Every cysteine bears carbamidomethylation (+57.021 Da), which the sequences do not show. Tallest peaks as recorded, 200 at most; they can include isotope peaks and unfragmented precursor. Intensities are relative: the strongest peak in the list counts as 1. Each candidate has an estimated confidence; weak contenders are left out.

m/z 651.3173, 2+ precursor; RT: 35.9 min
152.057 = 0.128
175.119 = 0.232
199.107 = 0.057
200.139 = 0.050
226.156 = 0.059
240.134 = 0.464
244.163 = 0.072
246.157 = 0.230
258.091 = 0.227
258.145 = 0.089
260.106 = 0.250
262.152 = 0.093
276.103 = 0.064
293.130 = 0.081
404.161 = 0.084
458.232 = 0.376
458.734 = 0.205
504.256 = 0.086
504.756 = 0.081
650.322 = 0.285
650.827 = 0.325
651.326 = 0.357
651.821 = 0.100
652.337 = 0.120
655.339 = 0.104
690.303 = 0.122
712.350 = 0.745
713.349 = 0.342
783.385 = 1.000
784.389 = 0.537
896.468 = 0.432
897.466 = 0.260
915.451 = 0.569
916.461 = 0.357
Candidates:
1. GSLEPKEGEEAR (fairly confident, 90%)
Mods: none
Calculated monoisotopic mass: 1300.6259 Da
Intensity explained: 31%
Precursor neutral mass: 1300.620 Da
Order not shown by the fragments: G1-L3, P5-K6, E7-E10
Peak assignments: 175.119 (y1); 240.134 (b3-H2O); 246.157 (y2); 258.145 (b3); 458.232 (y8++); 458.734 (y8++ isotope); 690.303 (y6); 915.451 (y8); 916.461 (y8 isotope)

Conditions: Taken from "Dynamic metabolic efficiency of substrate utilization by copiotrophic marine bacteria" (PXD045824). The study's record names Alteromonas macleodii and Ruegeria pomeroyi DSS-3. Protease for the digest: trypsin. Spectrometer: Orbitrap Fusion.